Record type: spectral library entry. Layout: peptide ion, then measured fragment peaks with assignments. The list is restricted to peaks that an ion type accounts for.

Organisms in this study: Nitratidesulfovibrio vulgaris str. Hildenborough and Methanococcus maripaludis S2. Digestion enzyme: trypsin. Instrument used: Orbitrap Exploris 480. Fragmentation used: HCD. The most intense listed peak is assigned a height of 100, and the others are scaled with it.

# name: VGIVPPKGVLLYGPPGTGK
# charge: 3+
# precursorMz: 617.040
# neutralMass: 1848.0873
m/z;Height (%);annotation
129.1024;47.7;a2
136.0759;48.8;Y immonium
147.1131;16.8;y1
270.1819;42.4;b3
278.6598;10.0;y6^2
459.2593;17.9;y5
556.3113;44.1;y6
592.3849;34.0;PPKGVL internal
613.3314;71.4;y7
740.9314;100.0;y15^2
764.4508;12.3;b16-17^2
776.3937;42.6;y8
847.5426;15.8;b9
875.5215;10.0;y18^2
960.6317;18.4;b10
Probability correct: 0.99

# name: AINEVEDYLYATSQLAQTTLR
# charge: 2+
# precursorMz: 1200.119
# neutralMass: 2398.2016
m/z;Height (%);annotation
157.1341;6.7;a2
175.1196;11.2;y1
185.1291;6.0;b2
244.0940;25.1;NE internal
288.2036;5.7;y2
299.1727;15.6;b3
343.1627;19.8;NEV internal
389.2530;12.5;y3
400.2220;6.0;a4
428.2154;38.7;b4
490.3006;24.4;y4
499.2905;9.6;a5
527.2853;18.4;b5
618.3596;24.3;y5
656.3272;8.0;b6
689.3984;34.7;y6
771.3553;16.0;b7
802.4859;21.9;y7
917.3932;14.2;b8-17
930.5444;18.8;y8
934.4196;30.2;b8
1017.5739;42.7;y9
1047.5033;16.1;b9
1118.6201;66.8;y10
1189.6594;92.0;y11
1210.5710;6.2;b10
1352.7244;100.0;y12
1465.8085;44.3;y13
1628.8790;14.3;y14
1872.9492;13.9;y16
Probability correct: 0.99

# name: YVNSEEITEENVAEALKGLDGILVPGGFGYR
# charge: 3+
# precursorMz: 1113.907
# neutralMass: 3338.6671
m/z;Height (%);annotation
136.0762;34.9;Y immonium
202.0831;9.9;NS internal
235.1451;45.6;a2
263.1401;22.4;b2
331.1266;5.8;NSE internal
377.1847;20.3;b3
460.1693;13.3;NSEE internal
464.2163;6.3;b4
575.2488;7.5;b5-18
593.2592;6.3;b5
705.2789;5.2;b6-17
722.3028;12.8;b6
753.3715;100.0;y7
774.9361;5.9;y15^2
775.4384;6.6;y15^2+i
818.3643;4.9;b7-17
835.3899;5.8;b7
852.4410;16.8;y8
965.5253;21.4;y9
1135.6306;24.5;y11
1138.1221;6.0;y22^2
1138.6151;15.3;y22^2+i
1202.6334;7.3;y23^2
1203.1368;18.7;y23^2+i
1250.6584;9.7;y12
1253.1613;19.6;y24^2
1309.6976;8.6;y25^2
1374.2329;7.0;y26^2
1420.7675;16.6;y14
1421.7642;18.1;y14+i
Probability correct: 0.99

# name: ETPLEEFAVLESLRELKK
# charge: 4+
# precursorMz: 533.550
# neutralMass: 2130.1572
m/z;Height (%);annotation
102.0557;13.9;a1
120.0813;64.9;F immonium
129.1028;26.7;y1-18
130.0863;11.6;y1-17
147.1134;27.3;y1
183.1500;17.8;PL-28 internal
203.1038;8.5;a2
211.1451;11.4;PL internal
213.0878;9.8;b2-18
231.0987;8.9;b2
340.1872;19.4;PLE internal
437.2801;8.2;y7^2
469.2311;28.4;PLEE internal
501.8033;31.6;y8^2
552.2684;9.1;b5-18
558.3451;100.0;y9^2
570.2827;8.2;b5
607.8798;72.0;y10^2
616.3000;8.5;PLEEF internal
634.3701;19.9;y16^3
643.3998;51.3;y11^2
681.3114;11.3;b6-18
687.3405;13.1;PLEEFA internal
699.3228;16.0;b6
716.9327;19.9;y12^2
781.4573;8.3;y13^2
845.9803;14.6;y14^2
1002.6078;12.0;y8
Probability correct: 0.99